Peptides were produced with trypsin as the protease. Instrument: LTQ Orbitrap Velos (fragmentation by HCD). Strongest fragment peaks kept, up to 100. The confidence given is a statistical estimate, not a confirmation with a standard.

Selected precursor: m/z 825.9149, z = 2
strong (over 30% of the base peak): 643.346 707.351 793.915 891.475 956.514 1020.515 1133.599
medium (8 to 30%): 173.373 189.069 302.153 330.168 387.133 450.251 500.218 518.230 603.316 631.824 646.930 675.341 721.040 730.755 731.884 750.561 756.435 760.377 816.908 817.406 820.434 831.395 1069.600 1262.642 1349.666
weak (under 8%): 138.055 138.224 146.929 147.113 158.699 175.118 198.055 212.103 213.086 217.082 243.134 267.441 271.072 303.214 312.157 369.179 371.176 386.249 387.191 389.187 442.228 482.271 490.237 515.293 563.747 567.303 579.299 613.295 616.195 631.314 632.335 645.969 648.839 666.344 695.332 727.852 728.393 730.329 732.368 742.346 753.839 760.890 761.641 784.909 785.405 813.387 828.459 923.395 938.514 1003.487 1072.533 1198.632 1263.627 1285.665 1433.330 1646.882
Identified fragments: 147.11 y1+, 303.21 y2+, 450.25 y3+, 579.30 y4+, 707.35 y5+, 820.43 y6+, 891.48 y7+, 1020.52 y8+, 1133.60 y9+, 567.30 y9++, 1262.64 y10+, 631.82 y10++, 1349.67 y11+, 675.34 y11++, 731.88 y12++, 189.07 b2+, 302.15 b3+, 389.19 b4+, 518.23 b5+, 631.31 b6+, 831.40 b8+, 1072.53 b10+, 386.25 y3-CH4SO+, 515.29 y4-CH4SO+, 756.44 y6-CH4SO+, 956.51 y8-CH4SO+, 1003.49 y8-NH3+, 1069.60 y9-CH4SO+, 371.18 b4-H2O+, 500.22 b5-H2O+, 613.30 b6-H2O+, 742.35 b7-H2O+, 813.39 b8-H2O+, 603.32 a6+, 793.92 p-CH4SO++, 816.91 p-H2O++, 817.41 p-NH3++, 217.08 int SE, 243.13 int EI, 312.16 int LSE-H2O, 330.17 int LSE, 387.19 int GLSE, 442.23 int EAIQ
Call: MGLSEIEAIQEM(ox)RK
How sure: 0.99
Formula: C68H119N19O24S2; Monoisotopic mass: 1649.8117 Da; Precursor error: +2.2 ppm; Explained intensity: 68%; Bond coverage: 12 of 13; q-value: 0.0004; Order not shown by the fragments: M1-G2